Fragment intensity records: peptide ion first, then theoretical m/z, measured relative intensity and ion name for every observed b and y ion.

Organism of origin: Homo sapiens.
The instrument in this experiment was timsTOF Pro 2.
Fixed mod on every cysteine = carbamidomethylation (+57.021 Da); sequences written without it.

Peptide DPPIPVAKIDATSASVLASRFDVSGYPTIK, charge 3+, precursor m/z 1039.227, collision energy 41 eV
    678.382  27 "y6"
    690.382  38 "b7"
    765.414  33 "y7"
    870.470  100 "y16^2+"
    917.501  41 "b19^2+"
    979.509  22 "y9"
    995.552  53 "b20^2+"
    1219.650  40 "b24^2+"
    1428.743  41 "b28^2+"
    1452.297  20 "y28^2+"

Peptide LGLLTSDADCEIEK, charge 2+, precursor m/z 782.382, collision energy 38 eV
    284.197  100 "b3"
    389.239  43 "y3"
    397.281  65 "b4"
    498.329  30 "b5"
    585.361  23 "b6"
    678.313  90 "y5"
    700.388  18 "b7"
    771.425  43 "b8"
    793.340  39 "y6"
    864.377  37 "y7"
    979.404  34 "y8"
    1066.436  61 "y9"
    1167.483  24 "y10"
    1280.568  50 "y11"
    1288.609  41 "b12"
    1393.651  31 "y12"
    1417.651  15 "b13"

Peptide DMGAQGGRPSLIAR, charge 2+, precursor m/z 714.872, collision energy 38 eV
    304.096  84 "b3"
    560.213  100 "b6"
    656.409  16 "y6"
    773.336  93 "b8"
    1070.505  80 "b11"
    1183.589  54 "b12"

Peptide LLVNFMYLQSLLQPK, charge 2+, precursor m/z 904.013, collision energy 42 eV
    227.175  100 "b2"
    244.166  31 "y2"
    326.244  26 "b3"
    372.224  26 "y3"
    440.287  5 "b4"
    485.308  31 "y4"
    587.355  19 "b5"
    685.424  67 "y6"
    718.396  22 "b6"
    813.483  39 "y7"
    881.459  18 "b7"
    926.567  31 "y8"
    994.543  31 "b8"
    1089.630  10 "y9"
    1122.602  27 "b9"
    1220.671  17 "y10"
    1322.718  5 "b11"
    1367.739  12 "y11"
    1481.782  23 "y12"
    1580.850  25 "y13"

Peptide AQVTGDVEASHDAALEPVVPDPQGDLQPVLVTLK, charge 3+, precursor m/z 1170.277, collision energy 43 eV
    400.219  76 "b4"
    460.313  100 "y4"
    704.414  54 "y13^2+"
    733.350  90 "b15^2+"
    769.518  71 "y7"
    810.454  89 "y15^2+"
    895.931  49 "b18^2+"
    897.577  38 "y8"
    945.466  55 "b19^2+"
    958.049  51 "y18^2+"
    1010.661  31 "y9"
    1022.570  75 "y19^2+"
    1095.506  61 "b11"
    1164.061  46 "b23^2+"
    1182.709  56 "y11"
    1281.571  34 "b13"
    1468.717  27 "b29^2+"
    1619.900  28 "y15"

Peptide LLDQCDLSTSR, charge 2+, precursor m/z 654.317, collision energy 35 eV
    227.175  100 "b2"
    450.231  48 "y4"
    563.315  62 "y5"
    678.342  28 "y6"
    838.372  65 "y7"
    966.431  37 "y8"
    1081.458  79 "y9"

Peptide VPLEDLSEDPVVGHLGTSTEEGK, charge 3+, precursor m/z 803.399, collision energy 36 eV
    310.213  64 "b3"
    333.177  65 "y3"
    439.255  39 "b4"
    529.759  52 "y10^2+"
    554.282  48 "b5"
    558.270  48 "y11^2+"
    563.267  41 "y5"
    607.804  100 "y12^2+"
    650.299  59 "y6"
    667.366  57 "b6"
    705.865  61 "y14^2+"
    744.372  72 "b14^2+"
    751.347  61 "y7"
    754.398  37 "b7"
    763.378  38 "y15^2+"
    800.914  57 "b15^2+"
    808.368  43 "y8"
    827.900  37 "y16^2+"
    871.416  66 "y17^2+"
    921.452  44 "y9"
    923.465  34 "b18^2+"
    927.958  38 "y18^2+"
    985.471  7 "y19^2+"
    998.468  33 "b9"
    1038.510  69 "b20^2+"
    1049.992  47 "y20^2+"
    1058.511  29 "y10"
    1095.520  66 "b10"
    1103.031  29 "b21^2+"
    1106.534  69 "y21^2+"
    1115.533  32 "y11"
    1194.589  45 "b11"
    1214.601  41 "y12"
    1293.657  34 "b12"
    1410.722  18 "y14"